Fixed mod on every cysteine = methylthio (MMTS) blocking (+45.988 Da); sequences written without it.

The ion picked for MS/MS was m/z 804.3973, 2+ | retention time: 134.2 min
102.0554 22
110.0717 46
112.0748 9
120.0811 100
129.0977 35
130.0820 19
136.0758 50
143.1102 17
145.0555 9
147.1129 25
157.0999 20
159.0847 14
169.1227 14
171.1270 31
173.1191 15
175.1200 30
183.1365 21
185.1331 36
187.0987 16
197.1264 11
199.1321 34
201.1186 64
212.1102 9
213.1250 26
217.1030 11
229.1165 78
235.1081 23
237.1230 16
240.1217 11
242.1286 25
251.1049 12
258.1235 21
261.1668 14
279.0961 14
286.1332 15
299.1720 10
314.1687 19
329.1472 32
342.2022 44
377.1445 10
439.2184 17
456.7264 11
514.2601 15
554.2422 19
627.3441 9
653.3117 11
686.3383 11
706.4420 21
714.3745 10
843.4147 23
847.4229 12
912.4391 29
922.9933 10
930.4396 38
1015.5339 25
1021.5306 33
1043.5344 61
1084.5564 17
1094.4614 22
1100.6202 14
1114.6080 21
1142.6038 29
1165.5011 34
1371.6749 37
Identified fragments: {"y2+": 237.1230, "b4+": 514.2601, "b5+": 627.3441, "b6+": 714.3745, "b7+": 843.4147, "b8+": 930.4396, "b9+": 1043.5344, "b10+": 1142.6038, "b12+": 1371.6749, "b12++": 686.3383, "b8-H2O+": 912.4391, "b8-H2O++": 456.7264, "a9+": 1015.5339, "a10+": 1114.6080, "VND internal": 329.1472, "NDF internal": 377.1445, "immonium E": 102.0554, "immonium F": 120.0811}
Match: RLEDLSESIVNDFA - 99%
Modified residues: none
Chemical formula: C69H110N18O26
Calculated mass: 1606.7839 Da
Error: -2.4 ppm
Cleavages seen: 8 of 13
Measured neutral mass: 1606.780 Da
Cleavage: one end was not made by the enzyme
Residues whose order the peaks leave open: R1-D4, N11-D12, F13-A14

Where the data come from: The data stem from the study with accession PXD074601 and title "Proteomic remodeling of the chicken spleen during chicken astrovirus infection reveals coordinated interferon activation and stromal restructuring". Origin (species): Gallus gallus. The sample: strain: specific-pathogen-free White Leghorn; material: spleen; time: 4 days post-infection. Proteolysis: trypsin. Data acquired on Q Exactive.